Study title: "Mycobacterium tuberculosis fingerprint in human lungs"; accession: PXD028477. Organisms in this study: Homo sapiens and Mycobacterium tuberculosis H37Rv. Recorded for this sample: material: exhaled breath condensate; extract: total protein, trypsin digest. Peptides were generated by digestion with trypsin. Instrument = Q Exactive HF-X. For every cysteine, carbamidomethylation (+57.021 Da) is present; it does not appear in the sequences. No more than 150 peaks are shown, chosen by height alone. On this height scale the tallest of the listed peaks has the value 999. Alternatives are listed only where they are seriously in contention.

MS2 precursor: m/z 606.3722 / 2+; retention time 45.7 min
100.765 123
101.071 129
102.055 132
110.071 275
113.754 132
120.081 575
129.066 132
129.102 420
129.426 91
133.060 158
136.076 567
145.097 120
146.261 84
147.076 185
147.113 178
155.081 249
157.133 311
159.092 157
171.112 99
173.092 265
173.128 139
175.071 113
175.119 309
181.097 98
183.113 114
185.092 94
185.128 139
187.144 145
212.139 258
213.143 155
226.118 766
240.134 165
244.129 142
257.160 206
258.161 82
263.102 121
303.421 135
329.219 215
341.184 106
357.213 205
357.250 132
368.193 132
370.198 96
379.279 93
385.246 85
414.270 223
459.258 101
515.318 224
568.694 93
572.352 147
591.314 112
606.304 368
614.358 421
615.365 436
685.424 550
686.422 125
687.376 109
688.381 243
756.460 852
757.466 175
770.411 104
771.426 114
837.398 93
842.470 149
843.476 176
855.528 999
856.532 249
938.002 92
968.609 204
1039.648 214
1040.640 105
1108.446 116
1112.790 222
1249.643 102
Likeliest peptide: ATAIVAGITGPLK
Probability correct: 99%
Competing matches: none
Mods: none; Precursor error: +1.1 ppm; Share of listed intensity explained: 42%; Bond coverage: 9 of 12; Source protein: Uncharacterized protein Rv2305 (Rv2305, P9WLD1); Position in protein: 300-312; Taxon: Mycobacterium tuberculosis; Observed mass: 1210.730 Da; Order not shown by the fragments: A1-T2, G7-I8, P11-L12
Annotation:
y1-H2O	129.102
a2	145.097
y1	147.113
b2-H2O	155.081
b2	173.092
b3-H2O	226.118
b3	244.129
a4	329.219
b4	357.213
y3	357.250
int(TAIV)	385.246
y4	414.270
y5	515.318
y7	685.424
y7 M+1	686.422
y8	756.460
y8 M+1	757.466
y9	855.528
y9 M+1	856.532
y10	968.609
y11	1039.648